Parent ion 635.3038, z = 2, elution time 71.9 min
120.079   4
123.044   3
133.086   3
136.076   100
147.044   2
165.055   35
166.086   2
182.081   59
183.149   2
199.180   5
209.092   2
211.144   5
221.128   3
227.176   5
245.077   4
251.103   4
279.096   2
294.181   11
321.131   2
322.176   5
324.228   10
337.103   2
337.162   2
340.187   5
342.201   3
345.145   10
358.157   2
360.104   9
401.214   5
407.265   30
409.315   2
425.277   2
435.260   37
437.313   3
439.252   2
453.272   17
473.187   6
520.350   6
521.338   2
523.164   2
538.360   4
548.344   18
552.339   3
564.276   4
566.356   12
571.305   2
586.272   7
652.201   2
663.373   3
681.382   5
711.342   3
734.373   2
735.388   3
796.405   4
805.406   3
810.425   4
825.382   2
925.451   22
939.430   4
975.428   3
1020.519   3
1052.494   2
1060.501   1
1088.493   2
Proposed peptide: EPLLIDEDYY (confidence 99%)
Mass error: +9.3 ppm | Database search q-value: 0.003 | Protein match: Splicing factor 3B subunit 1 (SF3B1, O75533) | Species: Homo sapiens | Order taken from the database: E1-L3
Marked peaks: 182.081 (y1); 345.145 (y2); 340.187 (b3); 453.272 (b4); 566.356 (b5); 681.382 (b6); 810.425 (b7); 925.451 (b8); 209.092 (b2-H2O); 322.176 (b3-H2O); 435.260 (b4-H2O); 548.344 (b5-H2O); 663.373 (b6-H2O); 425.277 (a4); 538.360 (a5); 183.149 (PL-CO internal); 199.180 (LL-CO internal); 211.144 (PL internal); 227.176 (LL internal); 245.077 (DE internal); 251.103 (DY-CO internal); 279.096 (DY internal); 324.228 (PLL internal); 342.201 (LID internal); 360.104 (DED internal); 437.313 (PLLI internal); 473.187 (IDED internal); 523.164 (DEDY internal); 552.339 (PLLID internal); 136.076 (Y immonium)

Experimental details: The sample originates from Homo sapiens. The experiment did not involve protease digestion of the sample. Spectra from Q Exactive.